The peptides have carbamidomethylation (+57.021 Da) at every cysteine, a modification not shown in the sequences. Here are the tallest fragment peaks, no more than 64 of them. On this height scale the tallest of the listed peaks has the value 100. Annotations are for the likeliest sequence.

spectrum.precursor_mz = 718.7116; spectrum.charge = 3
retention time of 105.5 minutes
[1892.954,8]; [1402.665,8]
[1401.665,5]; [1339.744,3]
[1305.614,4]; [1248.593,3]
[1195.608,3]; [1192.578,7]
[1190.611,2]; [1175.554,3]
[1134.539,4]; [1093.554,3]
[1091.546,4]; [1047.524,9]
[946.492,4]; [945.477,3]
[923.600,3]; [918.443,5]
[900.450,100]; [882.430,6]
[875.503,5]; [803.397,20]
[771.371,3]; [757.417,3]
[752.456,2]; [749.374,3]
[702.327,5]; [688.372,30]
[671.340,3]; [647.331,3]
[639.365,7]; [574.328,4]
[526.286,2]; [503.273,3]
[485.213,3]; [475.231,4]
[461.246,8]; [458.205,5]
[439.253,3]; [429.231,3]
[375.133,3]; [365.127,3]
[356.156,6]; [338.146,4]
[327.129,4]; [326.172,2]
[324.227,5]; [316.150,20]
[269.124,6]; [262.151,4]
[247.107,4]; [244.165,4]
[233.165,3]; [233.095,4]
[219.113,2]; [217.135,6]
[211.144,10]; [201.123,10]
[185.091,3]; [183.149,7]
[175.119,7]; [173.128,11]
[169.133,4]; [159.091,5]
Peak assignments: a2 at 173.128 | y1 at 175.119 | int. LP-CO at 183.149 | b2 at 201.123 | int. LP at 211.144 | int. PGN at 269.124 | b3 at 316.150 | int. LPL at 324.227 | int. DLP at 326.172 | int. PN(deam)N at 327.129 | int. PGNS at 356.156 | b4 at 429.231 | int. IDLP at 439.253 | y4 at 461.246 | b5 at 526.286 | y5 at 574.328 | b6 at 639.365 | y6-NH3 at 671.340 | y6 at 688.372 | y14-H2O^2 at 749.374 | b7 at 752.456 | y7 at 803.397 | y8 at 900.450 | y9 at 1047.524 | y10 at 1134.539 | y11 at 1248.593 | y12 at 1305.614 | y13 at 1402.665
Best hit: SIDLPLLPGNSFPN(deam)NIGQTR
Confidence in the match: 99%
Modified residues: deamidation on N14; Chemical formula: C95H152N26O31; Theoretical neutral mass: 2153.1117 Da; Matched intensity: 68%; Precursor neutral mass: 2153.113 Da

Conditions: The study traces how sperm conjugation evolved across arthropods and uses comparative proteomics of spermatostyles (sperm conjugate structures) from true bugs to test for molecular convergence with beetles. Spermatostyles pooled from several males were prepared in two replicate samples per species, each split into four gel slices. The sample: organism: Cuerna striata; material: spermatostyles (pooled from several males); extract: SDS-PAGE gel slice, in-gel tryptic digest; fraction: gel slice 3. Enzyme: trypsin. Note that the instrument was Orbitrap Fusion Lumos.